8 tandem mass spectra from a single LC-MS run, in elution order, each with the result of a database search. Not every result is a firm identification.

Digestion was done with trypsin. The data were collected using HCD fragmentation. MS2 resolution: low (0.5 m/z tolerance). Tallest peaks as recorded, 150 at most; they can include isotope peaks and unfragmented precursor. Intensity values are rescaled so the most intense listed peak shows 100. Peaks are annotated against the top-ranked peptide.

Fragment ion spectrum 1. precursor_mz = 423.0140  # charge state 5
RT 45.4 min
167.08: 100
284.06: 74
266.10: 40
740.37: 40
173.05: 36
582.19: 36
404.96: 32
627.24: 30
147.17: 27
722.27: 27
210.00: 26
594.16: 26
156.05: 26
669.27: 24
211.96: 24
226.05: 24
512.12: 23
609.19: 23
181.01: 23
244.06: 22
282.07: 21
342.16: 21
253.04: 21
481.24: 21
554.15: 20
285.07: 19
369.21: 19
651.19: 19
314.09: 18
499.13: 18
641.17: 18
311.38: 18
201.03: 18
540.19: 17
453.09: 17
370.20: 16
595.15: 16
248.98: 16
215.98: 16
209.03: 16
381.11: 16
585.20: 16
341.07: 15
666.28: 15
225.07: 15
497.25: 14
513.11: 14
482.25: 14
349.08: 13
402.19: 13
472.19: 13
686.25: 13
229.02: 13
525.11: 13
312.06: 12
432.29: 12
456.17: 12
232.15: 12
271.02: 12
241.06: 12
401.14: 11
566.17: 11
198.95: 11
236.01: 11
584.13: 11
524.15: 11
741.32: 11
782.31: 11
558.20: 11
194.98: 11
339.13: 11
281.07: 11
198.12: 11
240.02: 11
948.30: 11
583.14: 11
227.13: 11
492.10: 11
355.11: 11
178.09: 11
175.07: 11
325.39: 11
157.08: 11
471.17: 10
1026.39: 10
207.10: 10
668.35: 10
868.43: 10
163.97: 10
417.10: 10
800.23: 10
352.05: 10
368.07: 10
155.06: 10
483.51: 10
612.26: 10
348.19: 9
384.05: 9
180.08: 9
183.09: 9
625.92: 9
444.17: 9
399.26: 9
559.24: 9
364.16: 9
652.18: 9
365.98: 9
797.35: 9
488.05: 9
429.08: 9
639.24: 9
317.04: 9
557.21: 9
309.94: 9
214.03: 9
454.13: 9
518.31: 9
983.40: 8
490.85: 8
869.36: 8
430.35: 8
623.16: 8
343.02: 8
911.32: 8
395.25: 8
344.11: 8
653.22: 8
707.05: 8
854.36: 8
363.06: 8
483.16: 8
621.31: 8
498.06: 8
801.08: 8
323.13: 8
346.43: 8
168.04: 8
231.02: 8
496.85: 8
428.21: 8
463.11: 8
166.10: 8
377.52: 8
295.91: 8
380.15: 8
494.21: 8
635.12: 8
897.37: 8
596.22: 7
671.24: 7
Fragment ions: 147.17 -> y1 +K, 284.06 -> y2 +H, 399.26 -> y3 +D, 512.12 -> y4 +L, 627.24 -> y5 +D, 740.37 -> y6 +L, 868.43 -> y7 +K, 201.03 -> b2 +LS, 266.10 -> y2-H2O, 494.21 -> y4-H2O, 173.05 -> a2, 741.32 -> y6 isotope
Putative IDs: {"LSQEFH(+57.02)SLEDKLDLDHK": "20%", "LSQEFHSLE(+57.02)DKLDLDHK": "20%", "(+57.02)-LSQEFHSLEDKLDLDHK": "15%", "LSQE(+57.02)FHSLEDKLDLDHK": "10%"}
Observed mass: 2110.034 Da

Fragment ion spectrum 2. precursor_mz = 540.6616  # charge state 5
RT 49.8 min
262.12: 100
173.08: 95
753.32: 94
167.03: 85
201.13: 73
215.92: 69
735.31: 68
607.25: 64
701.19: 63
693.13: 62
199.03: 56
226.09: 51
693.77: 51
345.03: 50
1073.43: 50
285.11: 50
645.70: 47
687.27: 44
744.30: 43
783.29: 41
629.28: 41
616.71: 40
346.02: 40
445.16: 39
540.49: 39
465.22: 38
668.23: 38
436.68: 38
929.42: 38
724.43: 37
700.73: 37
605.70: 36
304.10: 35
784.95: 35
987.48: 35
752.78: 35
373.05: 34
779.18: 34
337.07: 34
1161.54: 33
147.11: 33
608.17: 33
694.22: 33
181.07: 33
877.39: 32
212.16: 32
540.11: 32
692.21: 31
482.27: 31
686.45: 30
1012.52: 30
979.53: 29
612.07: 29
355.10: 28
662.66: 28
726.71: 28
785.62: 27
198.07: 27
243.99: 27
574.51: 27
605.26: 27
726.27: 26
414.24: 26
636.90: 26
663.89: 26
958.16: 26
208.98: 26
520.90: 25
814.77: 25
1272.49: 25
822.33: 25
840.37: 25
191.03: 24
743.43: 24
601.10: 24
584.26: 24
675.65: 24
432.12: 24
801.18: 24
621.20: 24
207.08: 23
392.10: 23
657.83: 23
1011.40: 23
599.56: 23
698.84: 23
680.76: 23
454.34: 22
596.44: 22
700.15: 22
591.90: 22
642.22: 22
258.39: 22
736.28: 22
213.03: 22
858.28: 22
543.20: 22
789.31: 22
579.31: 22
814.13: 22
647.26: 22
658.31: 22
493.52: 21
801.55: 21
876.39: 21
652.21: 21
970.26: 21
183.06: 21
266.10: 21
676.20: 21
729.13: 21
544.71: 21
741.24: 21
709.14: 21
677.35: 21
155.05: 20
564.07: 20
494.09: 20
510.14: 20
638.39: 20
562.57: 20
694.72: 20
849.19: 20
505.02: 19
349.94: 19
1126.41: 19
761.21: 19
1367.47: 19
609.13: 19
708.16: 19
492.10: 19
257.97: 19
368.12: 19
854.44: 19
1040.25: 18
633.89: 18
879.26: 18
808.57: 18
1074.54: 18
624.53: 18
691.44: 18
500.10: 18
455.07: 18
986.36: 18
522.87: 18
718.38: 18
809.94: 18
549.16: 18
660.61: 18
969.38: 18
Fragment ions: 147.11 -> y1 +K, 262.12 -> y2 +D, 607.25 -> y5 +SEE, 735.31 -> y6 +K, 929.42 -> y7 +H(+57.02), 1272.49 -> y10 +DLD, 693.77 -> y11 2+ +L, 979.53 -> y16 2+, 201.13 -> b2 +LS, 605.26 -> b5 +QEF, 657.83 -> b11 2+, 183.06 -> b2-H2O, 173.08 -> a2, 608.17 -> y5 isotope, 736.28 -> y6 isotope
Putative IDs: {"LSQEFHSLEDKLDLDH(+57.02)KSEEDK": "65%"}
Observed mass: 2698.272 Da

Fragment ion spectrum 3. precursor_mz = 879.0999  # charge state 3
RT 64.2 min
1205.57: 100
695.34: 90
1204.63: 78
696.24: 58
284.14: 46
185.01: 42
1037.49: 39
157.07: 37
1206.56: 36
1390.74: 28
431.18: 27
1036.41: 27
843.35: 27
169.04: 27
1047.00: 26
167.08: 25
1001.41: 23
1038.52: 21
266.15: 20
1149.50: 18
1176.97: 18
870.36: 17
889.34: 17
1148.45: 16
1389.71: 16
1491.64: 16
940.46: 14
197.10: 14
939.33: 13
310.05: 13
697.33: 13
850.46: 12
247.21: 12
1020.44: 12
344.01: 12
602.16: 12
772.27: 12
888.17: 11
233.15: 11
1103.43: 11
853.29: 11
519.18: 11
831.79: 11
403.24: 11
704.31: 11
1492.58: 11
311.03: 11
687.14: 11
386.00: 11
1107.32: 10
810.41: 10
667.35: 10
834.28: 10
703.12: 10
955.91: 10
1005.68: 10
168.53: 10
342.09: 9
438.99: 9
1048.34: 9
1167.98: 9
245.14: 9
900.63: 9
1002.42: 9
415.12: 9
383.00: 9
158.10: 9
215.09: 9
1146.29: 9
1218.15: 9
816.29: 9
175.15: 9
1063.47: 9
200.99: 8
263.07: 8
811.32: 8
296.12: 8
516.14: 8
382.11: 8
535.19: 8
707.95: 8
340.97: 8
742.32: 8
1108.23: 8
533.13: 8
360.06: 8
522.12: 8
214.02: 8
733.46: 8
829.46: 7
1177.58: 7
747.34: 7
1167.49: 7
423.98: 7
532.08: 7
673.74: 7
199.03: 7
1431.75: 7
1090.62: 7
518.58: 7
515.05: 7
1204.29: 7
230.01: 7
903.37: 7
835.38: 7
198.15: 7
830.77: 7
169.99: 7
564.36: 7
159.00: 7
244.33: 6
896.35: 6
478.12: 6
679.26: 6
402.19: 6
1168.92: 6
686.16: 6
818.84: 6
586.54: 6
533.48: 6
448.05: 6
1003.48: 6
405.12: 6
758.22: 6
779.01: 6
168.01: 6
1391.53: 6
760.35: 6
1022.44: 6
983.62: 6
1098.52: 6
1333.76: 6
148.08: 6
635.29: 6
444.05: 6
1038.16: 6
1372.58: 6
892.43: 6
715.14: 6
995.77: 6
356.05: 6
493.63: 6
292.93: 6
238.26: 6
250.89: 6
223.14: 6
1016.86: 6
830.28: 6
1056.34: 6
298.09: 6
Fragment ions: 175.15 -> y1 +R, 695.34 -> y5, 810.41 -> y6 +D, 939.33 -> y7 +E, 1036.41 -> y8 +P, 1204.63 -> y10 +PA, 1389.71 -> y12 +GK, 843.35 -> y14 2+ +H(+57.02)T, 900.63 -> y15 2+ +D, 185.01 -> b2 +SP, 284.14 -> b3 +V, 431.18 -> b4 +F, 1431.75 -> b12, 1037.49 -> y17-H2O 2+, 167.08 -> b2-H2O, 266.15 -> b3-H2O, 403.24 -> a4, 157.07 -> a2 or y1-H2O
Putative IDs: {"SPVFLYEDH(+57.02)TGKPAPEDYPLFR": "60%", "SPVFLYED(+57.02)HTGKPAPEDYPLFR": "5%"}
Observed mass: 2634.278 Da

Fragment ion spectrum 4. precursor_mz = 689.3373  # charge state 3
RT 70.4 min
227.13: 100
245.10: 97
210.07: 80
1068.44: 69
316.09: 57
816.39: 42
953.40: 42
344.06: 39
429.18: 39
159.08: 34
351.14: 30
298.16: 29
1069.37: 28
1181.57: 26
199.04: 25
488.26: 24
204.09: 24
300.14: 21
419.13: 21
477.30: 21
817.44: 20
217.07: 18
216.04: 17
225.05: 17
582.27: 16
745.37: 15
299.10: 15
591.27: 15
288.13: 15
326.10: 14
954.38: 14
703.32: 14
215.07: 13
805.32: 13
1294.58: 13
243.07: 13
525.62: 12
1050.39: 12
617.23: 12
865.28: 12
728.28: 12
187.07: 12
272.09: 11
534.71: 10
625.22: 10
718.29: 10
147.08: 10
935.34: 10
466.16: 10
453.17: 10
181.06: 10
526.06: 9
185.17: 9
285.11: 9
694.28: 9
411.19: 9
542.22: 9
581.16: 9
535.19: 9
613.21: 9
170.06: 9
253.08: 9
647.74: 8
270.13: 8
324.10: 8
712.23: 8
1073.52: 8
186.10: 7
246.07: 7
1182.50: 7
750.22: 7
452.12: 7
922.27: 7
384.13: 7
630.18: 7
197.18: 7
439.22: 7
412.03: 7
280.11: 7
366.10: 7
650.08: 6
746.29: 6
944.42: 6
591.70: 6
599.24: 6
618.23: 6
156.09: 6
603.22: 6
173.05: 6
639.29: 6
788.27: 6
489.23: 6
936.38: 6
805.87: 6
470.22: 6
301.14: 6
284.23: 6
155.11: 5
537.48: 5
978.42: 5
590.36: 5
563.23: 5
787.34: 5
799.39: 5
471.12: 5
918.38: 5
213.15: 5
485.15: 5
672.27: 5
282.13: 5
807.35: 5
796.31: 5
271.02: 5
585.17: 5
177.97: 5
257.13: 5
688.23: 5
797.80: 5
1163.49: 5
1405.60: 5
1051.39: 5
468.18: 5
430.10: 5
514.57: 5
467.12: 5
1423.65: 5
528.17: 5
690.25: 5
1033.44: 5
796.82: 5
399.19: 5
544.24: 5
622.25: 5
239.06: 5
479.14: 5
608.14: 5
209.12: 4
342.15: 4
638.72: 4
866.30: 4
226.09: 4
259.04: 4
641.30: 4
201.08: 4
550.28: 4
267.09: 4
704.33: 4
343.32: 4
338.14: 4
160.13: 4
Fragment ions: 147.08 -> y1 +K, 204.09 -> y2 +G, 351.14 -> y3 +F, 488.26 -> y4 +H, 617.23 -> y5 +E, 745.37 -> y6 +Q, 816.39 -> y7 +A, 953.40 -> y8 +H, 477.30 -> y8 2+, 1068.44 -> y9 +N(+0.98), 534.71 -> y9 2+, 1181.57 -> y10 +L, 591.27 -> y10 2+, 1294.58 -> y11 +L, 647.74 -> y11 2+, 1423.65 -> y12 +E, 805.32 -> y13 2+ +W, 245.10 -> b2 +ED, 344.06 -> b3 +V, 187.07 -> y2-NH3, 470.22 -> y4-H2O, 599.24 -> y5-H2O, 728.28 -> y6-NH3, 1050.39 -> y9-H2O, 582.27 -> y10-H2O 2+, 703.32 -> y12-H2O 2+, 326.10 -> b3-H2O, 439.22 -> b4-H2O, 625.22 -> b5-H2O, 217.07 -> a2, 316.09 -> a3, 429.18 -> a4, 159.08 -> W immonium, 489.23 -> y4 isotope, 618.23 -> y5 isotope, 746.29 -> y6 isotope, 817.44 -> y7 isotope, 954.38 -> y8 isotope, 1069.37 -> y9 isotope, 1182.50 -> y10 isotope
Putative IDs: {"EDVIWELLN(+0.98)HAQEHFGK": "98%"}
Precursor error: -0.2 ppm
Observed mass: 2064.990 Da

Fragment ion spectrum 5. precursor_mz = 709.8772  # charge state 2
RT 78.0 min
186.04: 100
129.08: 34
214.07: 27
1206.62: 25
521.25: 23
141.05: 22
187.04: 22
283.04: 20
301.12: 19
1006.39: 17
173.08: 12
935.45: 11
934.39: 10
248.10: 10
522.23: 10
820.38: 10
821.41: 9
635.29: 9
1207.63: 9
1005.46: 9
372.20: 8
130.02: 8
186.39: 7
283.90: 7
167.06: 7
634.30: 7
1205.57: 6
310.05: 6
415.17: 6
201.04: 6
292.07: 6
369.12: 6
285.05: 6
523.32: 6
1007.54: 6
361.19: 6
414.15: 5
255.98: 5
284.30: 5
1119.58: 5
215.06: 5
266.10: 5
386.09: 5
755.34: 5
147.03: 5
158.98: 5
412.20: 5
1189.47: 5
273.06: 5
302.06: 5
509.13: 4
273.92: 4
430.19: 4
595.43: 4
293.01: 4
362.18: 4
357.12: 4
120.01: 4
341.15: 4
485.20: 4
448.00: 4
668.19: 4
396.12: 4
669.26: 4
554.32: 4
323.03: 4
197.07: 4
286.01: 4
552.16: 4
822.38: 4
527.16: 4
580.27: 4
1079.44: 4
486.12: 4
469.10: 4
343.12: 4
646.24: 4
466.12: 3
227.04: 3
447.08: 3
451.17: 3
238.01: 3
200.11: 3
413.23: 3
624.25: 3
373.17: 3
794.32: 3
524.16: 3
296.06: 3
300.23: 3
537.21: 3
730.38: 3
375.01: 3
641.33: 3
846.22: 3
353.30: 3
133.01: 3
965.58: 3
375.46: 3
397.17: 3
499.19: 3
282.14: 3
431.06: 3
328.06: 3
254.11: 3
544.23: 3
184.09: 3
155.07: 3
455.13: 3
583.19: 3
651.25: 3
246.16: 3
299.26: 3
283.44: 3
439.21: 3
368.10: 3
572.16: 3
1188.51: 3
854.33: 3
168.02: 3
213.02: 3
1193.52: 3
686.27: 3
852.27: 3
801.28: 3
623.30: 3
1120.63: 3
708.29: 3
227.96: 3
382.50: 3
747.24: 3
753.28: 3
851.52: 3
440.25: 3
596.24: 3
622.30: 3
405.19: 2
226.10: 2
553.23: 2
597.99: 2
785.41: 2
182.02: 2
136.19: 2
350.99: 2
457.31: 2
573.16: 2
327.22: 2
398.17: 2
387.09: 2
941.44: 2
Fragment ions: 147.03 -> y1 +K, 248.10 -> y2 +T, 361.19 -> y3 +L, 521.25 -> y4 +C(+57.02), 634.30 -> y5 +L, 820.38 -> y6 +W, 934.39 -> y7 +N, 1005.46 -> y8 +A, 1205.57 -> y10 +SL, 214.07 -> b2 +(+57.02)-GV, 301.12 -> b3 +S, 414.15 -> b4 +L, 485.20 -> b5 +A, 785.41 -> b7 +NW, 129.08 -> y1-H2O, 283.04 -> b3-H2O, 186.04 -> a2, 273.06 -> a3, 158.98 -> W immonium, 522.23 -> y4 isotope
Putative IDs: {"(+57.02)-GVSLANWLC(+57.02)LTK": "70%"}
Observed mass: 1417.740 Da

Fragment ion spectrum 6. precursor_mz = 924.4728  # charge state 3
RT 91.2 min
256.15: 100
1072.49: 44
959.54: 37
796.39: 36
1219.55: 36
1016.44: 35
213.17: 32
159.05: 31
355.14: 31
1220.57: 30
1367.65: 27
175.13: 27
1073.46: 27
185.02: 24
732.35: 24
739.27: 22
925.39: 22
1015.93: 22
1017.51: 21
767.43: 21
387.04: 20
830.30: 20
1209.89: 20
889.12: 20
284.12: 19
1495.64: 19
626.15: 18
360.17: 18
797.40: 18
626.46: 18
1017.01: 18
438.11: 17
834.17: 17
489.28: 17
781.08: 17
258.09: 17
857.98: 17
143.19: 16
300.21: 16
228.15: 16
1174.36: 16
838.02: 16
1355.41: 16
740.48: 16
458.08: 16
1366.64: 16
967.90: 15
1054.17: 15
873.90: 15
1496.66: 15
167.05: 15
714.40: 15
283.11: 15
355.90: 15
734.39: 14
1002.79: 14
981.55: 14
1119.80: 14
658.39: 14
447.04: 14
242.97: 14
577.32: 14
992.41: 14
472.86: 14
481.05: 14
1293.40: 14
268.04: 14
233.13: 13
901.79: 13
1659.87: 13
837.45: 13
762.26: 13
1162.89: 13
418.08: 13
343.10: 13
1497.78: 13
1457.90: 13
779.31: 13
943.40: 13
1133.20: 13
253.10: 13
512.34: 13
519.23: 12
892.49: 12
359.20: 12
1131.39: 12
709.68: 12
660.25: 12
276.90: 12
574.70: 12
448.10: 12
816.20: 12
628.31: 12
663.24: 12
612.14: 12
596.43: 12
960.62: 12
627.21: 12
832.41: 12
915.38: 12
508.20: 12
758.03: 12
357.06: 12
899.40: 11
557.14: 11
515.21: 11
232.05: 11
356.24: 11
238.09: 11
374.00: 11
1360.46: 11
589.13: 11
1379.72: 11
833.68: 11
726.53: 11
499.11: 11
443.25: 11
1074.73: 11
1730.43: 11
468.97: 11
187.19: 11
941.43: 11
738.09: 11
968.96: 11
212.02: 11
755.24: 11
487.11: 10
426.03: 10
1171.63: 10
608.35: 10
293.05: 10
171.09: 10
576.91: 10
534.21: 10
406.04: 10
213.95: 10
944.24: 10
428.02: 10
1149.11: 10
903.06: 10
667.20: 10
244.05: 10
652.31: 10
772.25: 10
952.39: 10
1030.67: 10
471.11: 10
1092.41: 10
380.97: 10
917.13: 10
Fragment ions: 175.13 -> y1 +R, 360.17 -> y3 +GK, 489.28 -> y4 +E, 739.27 -> y6 +LH, 796.39 -> y7 +G, 959.54 -> y8 +Y, 1072.49 -> y9 +L, 1219.55 -> y10 +F, 1366.64 -> y11 +F, 1495.64 -> y12 +E, 1016.44 -> y17 2+, 256.15 -> b2 +(+43.01)-VL, 355.14 -> b3 +V, 499.11 -> b5 +SG, 343.10 -> y3-NH3, 779.31 -> y7-NH3, 941.43 -> y8-H2O, 238.09 -> b2-H2O, 797.40 -> y7 isotope, 960.62 -> y8 isotope, 1220.57 -> y10 isotope, 1496.66 -> y12 isotope
Putative IDs: {"(+43.01)-VLVSGLEPSTSYEFFLYGLHEGKR": "85%"}
Precursor error: -0.0 ppm
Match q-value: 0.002
Observed mass: 2770.397 Da

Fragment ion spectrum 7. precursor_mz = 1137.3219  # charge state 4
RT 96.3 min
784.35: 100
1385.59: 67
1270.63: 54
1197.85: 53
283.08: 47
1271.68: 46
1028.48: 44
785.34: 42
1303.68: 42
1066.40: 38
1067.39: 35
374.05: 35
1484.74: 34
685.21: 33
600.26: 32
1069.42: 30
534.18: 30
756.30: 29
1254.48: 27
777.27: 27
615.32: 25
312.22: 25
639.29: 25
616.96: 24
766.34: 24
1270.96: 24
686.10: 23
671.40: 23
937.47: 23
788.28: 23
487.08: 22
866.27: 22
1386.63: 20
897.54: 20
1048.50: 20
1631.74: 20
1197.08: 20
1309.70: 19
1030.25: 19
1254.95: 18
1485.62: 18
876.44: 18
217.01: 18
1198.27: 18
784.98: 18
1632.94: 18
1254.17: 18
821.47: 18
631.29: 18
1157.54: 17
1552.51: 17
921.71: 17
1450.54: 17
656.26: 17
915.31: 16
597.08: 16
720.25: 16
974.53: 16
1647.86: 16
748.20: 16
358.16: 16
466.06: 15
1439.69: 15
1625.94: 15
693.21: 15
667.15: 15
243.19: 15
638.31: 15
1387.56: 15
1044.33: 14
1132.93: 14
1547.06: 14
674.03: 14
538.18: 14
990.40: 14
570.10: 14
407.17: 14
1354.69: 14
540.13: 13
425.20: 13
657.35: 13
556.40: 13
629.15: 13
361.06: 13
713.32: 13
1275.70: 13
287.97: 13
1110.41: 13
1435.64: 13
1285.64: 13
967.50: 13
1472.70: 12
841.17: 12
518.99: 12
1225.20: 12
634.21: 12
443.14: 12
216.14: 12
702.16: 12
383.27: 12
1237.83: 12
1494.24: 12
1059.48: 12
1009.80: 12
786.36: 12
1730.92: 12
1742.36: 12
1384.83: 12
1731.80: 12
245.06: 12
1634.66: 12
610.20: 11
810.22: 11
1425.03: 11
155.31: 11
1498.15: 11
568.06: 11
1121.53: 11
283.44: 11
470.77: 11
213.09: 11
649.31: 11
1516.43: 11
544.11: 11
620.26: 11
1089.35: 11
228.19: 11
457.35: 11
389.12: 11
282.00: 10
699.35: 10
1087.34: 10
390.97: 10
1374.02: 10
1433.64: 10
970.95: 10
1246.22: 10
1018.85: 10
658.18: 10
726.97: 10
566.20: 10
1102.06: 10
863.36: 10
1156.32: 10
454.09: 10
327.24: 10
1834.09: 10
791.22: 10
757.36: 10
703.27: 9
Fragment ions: 312.22 -> y2 +HR, 383.27 -> y3 +A, 1028.48 -> y8, 1270.63 -> y10 +NK, 1385.59 -> y11 +N(+0.98), 1484.74 -> y12 +V, 1631.74 -> y13 +F, 1730.92 -> y14 +V, 1197.85 -> y19 2+, 1303.68 -> y21 2+ +VL, 1433.64 -> y23 2+ +FL, 538.18 -> b5, 685.21 -> b6 +F, 784.35 -> b7 +V, 1066.40 -> b10 +PGQ, 1439.69 -> b13 +PFE, 970.95 -> b17 2+, 766.34 -> b7-H2O, 1048.50 -> b10-H2O, 1254.17 -> y20 2+ or b22-H2O 2+, 1386.63 -> y11 isotope, 1485.62 -> y12 isotope, 1731.80 -> y14 isotope
Putative IDs: {"LHTDAFVPGQPFELQFLVLENEYQVFVN(+0.98)NKPIC(+57.02)QFAHR": "60%", "LHTDAFVPGQPFELQFLVLENEYQVFVNN(+0.98)KPIC(+57.02)QFAHR": "25%"}
Observed mass: 4545.258 Da

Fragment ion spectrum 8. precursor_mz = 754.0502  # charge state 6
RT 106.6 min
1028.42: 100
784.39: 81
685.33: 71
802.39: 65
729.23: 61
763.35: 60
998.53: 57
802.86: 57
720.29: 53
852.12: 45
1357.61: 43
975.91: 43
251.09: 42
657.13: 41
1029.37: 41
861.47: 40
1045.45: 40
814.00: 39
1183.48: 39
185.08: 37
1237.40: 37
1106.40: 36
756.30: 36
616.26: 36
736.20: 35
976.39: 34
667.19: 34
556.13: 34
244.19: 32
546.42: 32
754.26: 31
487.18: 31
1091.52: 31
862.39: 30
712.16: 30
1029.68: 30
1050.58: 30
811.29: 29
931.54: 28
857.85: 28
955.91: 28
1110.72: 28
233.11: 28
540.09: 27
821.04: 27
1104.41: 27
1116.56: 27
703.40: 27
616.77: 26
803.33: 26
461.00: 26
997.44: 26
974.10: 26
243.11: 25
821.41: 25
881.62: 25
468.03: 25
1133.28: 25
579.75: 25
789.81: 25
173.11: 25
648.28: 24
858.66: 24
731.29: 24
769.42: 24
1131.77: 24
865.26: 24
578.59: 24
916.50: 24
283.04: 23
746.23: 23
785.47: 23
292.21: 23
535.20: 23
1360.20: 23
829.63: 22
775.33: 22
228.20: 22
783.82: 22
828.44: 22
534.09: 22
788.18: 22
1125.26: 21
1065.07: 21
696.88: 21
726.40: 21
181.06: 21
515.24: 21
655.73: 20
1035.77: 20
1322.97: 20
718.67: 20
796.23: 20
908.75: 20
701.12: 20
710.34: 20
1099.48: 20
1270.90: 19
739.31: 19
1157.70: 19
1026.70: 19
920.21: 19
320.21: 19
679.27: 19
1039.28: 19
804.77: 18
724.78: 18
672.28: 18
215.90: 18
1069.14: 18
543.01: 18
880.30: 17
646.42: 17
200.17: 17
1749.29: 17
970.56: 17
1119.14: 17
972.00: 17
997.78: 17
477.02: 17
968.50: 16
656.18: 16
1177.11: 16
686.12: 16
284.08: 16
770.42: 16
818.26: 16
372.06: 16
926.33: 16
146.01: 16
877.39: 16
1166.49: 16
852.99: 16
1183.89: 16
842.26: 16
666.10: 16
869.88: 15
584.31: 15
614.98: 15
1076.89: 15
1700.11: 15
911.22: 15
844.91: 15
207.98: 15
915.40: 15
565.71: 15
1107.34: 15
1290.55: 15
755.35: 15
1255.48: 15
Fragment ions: 818.26 -> y6, 931.54 -> y7 +I, 1028.42 -> y8 +P, 1357.61 -> y11 +NSK, 802.39 -> y13 2+ +FV, 852.12 -> y14 2+ +V, 1183.48 -> y19 2+, 251.09 -> b2 +LH, 685.33 -> b6, 784.39 -> b7 +V, 655.73 -> b12 2+, 720.29 -> b13 2+ +E, 233.11 -> b2-H2O, 1119.14 -> y18 2+ or y27 3+, 785.47 -> b7 isotope, 1029.37 -> y8 isotope
Putative IDs: {"LHTDAFVPGQPFELQFLVLENEYQVFVNSKPIC(+57.02)QFAHR with an M+1 precursor": "55%", "LHTDAFVPGQPFELQ(+0.98)FLVLENEYQVFVNSKPIC(+57.02)QFAHR": "15%", "LHTDAFVPGQPFELQFLVLEN(+0.98)EYQVFVNSKPIC(+57.02)QFAHR": "5%"}
Observed mass: 4518.258 Da (M+1 peak)